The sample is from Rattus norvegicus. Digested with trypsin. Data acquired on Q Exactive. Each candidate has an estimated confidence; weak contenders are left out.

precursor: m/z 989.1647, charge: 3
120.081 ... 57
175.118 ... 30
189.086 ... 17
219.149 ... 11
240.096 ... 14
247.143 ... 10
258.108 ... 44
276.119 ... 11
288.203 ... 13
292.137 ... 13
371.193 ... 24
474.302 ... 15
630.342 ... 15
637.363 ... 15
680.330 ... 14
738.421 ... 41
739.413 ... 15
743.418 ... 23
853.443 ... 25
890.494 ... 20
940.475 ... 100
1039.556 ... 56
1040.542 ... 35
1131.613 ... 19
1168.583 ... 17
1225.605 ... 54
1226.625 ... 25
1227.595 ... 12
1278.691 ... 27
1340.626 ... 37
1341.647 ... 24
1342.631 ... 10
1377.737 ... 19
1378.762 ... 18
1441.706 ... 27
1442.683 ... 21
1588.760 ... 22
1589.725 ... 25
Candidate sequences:
  TSSIPGHPLQLFVFTDGEVSDTYSVIR	confident
Chemical formula: C134H205N33O43
Calculated monoisotopic mass: 2964.4869 Da
Error: -4.9 ppm
Share of listed intensity explained: 72%
Bond coverage: 18 of 26
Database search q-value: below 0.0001
Protein: von Willebrand factor A domain-containing protein 5A (Vwa5a, Q75WE7)
Residues: 379-405
Taxon: Rattus norvegicus
Observed mass: 2964.472 Da
Peak annotations: immonium F 120.08; y1 175.12; b2 189.09; int(FV-CO) 219.15; int(FV) 247.14; b3-H2O 258.11; b3 276.12; y2 288.20; b4-H2O 371.19; y4 474.30; y5 637.36; b7 680.33; y6 738.42; y7 853.44; y8 940.48; y9 1039.56; b11 1131.61; y10 1168.58; y11 1225.61; b12 1278.69; y12 1340.63; b13 1377.74; y13 1441.71; y14 1588.76